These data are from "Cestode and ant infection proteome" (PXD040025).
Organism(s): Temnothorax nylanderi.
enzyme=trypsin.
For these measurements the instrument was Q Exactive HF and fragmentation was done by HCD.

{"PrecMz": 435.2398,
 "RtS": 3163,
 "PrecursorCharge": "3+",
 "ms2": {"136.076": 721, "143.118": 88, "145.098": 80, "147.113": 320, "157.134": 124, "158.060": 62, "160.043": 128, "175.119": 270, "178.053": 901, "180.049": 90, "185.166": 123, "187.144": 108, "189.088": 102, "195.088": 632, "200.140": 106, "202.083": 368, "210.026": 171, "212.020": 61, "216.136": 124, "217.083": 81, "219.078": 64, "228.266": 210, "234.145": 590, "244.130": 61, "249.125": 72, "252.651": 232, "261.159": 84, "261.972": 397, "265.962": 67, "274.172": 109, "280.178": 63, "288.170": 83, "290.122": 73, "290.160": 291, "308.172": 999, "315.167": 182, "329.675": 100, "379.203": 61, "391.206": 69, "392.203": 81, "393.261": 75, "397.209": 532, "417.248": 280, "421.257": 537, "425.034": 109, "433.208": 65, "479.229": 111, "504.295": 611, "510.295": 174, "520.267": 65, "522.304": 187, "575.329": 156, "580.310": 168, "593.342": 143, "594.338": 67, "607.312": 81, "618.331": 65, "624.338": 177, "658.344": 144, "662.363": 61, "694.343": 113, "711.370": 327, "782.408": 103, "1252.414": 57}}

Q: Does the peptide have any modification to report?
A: None.

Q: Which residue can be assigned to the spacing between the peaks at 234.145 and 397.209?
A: Spacing 163.064 -> tyrosine (Y), residue mass 163.063.

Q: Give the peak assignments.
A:
147.113  y1 +K
234.145  y2 +S
397.209  y3 +Y
510.295  y4 +L
624.338  y5 +N
711.370  y6 +S
782.408  y7 +A
195.088  b2 +HG
308.172  b3 +I
421.257  b4 +L
522.304  b5 +T
593.342  b6 +A
216.136  y2-18
607.312  y5-17
694.343  y6-17
290.160  b3-18
504.295  b5-18
252.651  b5-18^2
575.329  b6-18
288.170  b6-18^2
662.363  b7-18
280.178  a3
393.261  a4
202.083  internal SN
315.167  internal SNL
136.076  imm Y

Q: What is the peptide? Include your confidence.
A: HGILTASNLYSK - confident

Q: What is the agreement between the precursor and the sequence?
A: Taking 435.2383 as the calculated m/z, the error equals +3.3 ppm.

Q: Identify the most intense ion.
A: m/z 308.172 represents b3, namely the first 3 residues (HGI), charge 1+.

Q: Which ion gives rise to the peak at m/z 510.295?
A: The annotation at m/z 510.295 is y4, which stands for the last 4 residues (LYSK), charge 1+.